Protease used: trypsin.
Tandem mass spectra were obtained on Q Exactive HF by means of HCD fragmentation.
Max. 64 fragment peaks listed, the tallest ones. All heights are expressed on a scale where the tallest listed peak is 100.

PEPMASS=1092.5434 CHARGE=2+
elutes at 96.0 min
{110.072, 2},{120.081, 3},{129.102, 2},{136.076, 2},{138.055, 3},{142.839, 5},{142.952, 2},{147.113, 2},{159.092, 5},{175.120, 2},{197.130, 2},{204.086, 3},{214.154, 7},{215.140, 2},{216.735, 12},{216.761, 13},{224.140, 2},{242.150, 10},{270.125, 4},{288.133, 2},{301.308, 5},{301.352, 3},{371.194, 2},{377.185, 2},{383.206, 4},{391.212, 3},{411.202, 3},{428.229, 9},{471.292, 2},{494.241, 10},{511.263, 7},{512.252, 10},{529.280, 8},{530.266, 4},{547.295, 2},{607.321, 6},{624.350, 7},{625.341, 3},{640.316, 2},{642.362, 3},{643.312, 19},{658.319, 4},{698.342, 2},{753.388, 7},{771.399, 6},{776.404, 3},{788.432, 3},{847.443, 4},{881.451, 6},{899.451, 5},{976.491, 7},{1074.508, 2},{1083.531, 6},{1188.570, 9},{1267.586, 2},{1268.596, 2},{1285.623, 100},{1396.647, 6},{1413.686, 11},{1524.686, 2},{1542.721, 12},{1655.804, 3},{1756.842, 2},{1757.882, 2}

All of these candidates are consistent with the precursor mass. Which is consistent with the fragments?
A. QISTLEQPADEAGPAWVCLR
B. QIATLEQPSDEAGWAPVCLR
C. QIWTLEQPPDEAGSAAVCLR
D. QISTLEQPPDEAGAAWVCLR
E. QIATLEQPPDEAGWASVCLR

QIWTLEQPPDEAGSAAVCLR, listed as C. b and y ions with a match: 4 for A, 4 for B, 18 for C, 3 for D and 3 for E.

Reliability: 0.99
Interpreted peaks: y13 at 1285.623, y13²⁺ at 643.312, y15 at 1542.721, y14 at 1413.686, b2 at 242.150, b4-NH3 at 512.252, y12 at 1188.570, b3 at 428.229, b4 at 529.280, y10 at 976.491, b5-H2O at 624.350, a2 at 214.154, b4-H2O at 511.263, b6-H2O at 753.388, b6 at 771.399, b7-H2O at 881.451, y14-NH3 at 1396.647, parent-H2O²⁺ at 1083.531, immonium W at 159.092, b7 at 899.451, y9 at 847.443, internal-WT-H2O at 270.125, b3-NH3 at 411.202, y8 at 776.404, y16 at 1655.804, b5 at 642.362, y3 at 391.212, b5-NH3 at 625.341, internal-TL at 215.140, b2-H2O at 224.140, y13-NH3 at 1268.596, internal-TL-H2O at 197.130, internal-WT at 288.133, y15-H2O at 1524.686, internal-LEQ at 371.194, y1 at 175.120, y14-H2O²⁺ at 698.342, y17 at 1756.842